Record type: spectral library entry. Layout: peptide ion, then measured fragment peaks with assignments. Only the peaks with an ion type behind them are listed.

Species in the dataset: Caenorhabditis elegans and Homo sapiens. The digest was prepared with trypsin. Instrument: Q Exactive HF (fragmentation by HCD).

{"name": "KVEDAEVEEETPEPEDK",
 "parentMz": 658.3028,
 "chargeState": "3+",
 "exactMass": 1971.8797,
 "x": [488.236, 714.331, 771.390, 672.322, 227.102, 262.141, 357.669, 147.113, 342.130, 900.436, 815.379, 241.082, 259.092, 199.108, 1029.478, 1158.520, 231.096, 470.226, 229.118, 944.425, 187.071, 213.086, 543.277, 1073.464, 159.077, 201.124, 617.279, 568.226, 360.141, 599.271, 472.242, 316.115, 445.158, 171.113, 654.306, 926.414, 357.214],
 "abundance": [100, 59, 31, 29, 25, 25, 23, 23, 21, 19, 18, 16, 16, 15, 13, 10, 9, 9, 9, 9, 8, 8, 8, 7, 7, 7, 7, 7, 7, 7, 6, 6, 6, 5, 5, 5, 5],
 "label": ["y4", "y6", "b7", "b6", "internal PE", "y2", "y6^2+", "y1", "internal PED", "b8", "y7", "internal EE-H2O", "internal EE", "internal TP", "b9", "b10", "internal ET", "y4-H2O", "internal VE", "y8", "internal DA", "internal ET-H2O", "b5", "y9", "internal DA-CO", "internal VE-CO", "y5", "internal PEPED", "internal EET", "y5-H2O", "b4", "internal EDA", "internal EDAE", "internal TP-CO", "b6-H2O", "y8-H2O", "b3"]}
Conf.: very high

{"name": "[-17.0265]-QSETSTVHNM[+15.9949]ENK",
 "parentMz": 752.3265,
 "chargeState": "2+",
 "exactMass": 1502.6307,
 "x": [129.103, 147.113, 429.160, 110.072, 788.331, 261.157, 130.087, 720.324, 373.173, 411.151, 444.208, 724.340, 171.077, 244.130, 967.410, 587.279, 887.400, 328.113, 310.103, 823.401, 651.272, 199.072, 498.190, 181.062, 924.456, 588.771],
 "abundance": [100, 61, 61, 56, 53, 49, 41, 39, 33, 29, 27, 26, 24, 23, 22, 22, 20, 20, 18, 18, 17, 16, 15, 15, 14, 14],
 "label": ["y1-H2O", "y1", "b4", "imm H", "y6", "y2", "y1-NH3", "precursor-CH4SO^2+", "y3-NH3", "b4-H2O", "y7^2+", "y6-CH4SO", "a2", "y2-NH3", "b9", "y5-CH4SO", "y7", "b3", "b3-H2O", "y7-CH4SO", "y5", "b2", "b5-H2O", "b2-H2O", "y8-CH4SO", "y10^2+"]}
Conf.: very high

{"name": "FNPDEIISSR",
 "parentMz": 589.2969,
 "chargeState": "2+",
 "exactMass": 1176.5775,
 "x": [86.097, 120.081, 916.474, 175.119, 704.394, 84.045, 458.741, 342.130, 245.094, 262.118, 575.352, 349.185, 102.056, 87.056],
 "abundance": [100, 90, 54, 36, 24, 22, 20, 19, 19, 15, 15, 12, 12, 9],
 "label": ["imm L/I", "imm F", "y8", "y1", "y6", "imm E-H2O", "y8^2+", "internal PDE", "b2-NH3", "b2", "y5", "y3", "imm E", "imm N"]}
Conf.: very high